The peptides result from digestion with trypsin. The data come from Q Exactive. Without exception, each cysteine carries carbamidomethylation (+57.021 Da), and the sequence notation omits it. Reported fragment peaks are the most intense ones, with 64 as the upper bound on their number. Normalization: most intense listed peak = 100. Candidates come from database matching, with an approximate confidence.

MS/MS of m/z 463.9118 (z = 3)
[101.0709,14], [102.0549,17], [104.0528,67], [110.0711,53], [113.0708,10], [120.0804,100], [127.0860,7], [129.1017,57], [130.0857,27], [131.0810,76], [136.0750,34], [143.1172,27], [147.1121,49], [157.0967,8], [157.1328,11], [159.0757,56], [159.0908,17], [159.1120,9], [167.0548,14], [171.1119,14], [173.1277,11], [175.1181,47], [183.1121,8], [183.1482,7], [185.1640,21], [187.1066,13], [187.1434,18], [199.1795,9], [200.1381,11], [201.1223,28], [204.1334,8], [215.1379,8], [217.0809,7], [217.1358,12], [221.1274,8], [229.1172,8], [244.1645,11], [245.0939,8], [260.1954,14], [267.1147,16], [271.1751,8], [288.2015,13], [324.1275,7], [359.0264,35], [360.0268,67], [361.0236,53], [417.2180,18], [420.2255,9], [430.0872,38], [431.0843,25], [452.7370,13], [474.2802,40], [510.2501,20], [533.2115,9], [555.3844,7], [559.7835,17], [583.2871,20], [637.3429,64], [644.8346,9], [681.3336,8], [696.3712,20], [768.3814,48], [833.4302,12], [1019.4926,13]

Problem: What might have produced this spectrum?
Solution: TGLVDAHLYCLK
Estimated confidence: firm, 99%

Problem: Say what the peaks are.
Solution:
110.0711 imm H
129.1017 y1-H2O
130.0857 y1-NH3
131.0810 a2
136.0750 imm Y
147.1121 y1
159.0757 b2
244.1645 a3
260.1954 y2
324.1275 int. DAH
417.2180 y6 2+
420.2255 y3
452.7370 y7 2+
510.2501 y8 2+
559.7835 y9 2+
583.2871 y4
644.8346 y11 2+
696.3712 y5
833.4302 y6
1019.4926 y8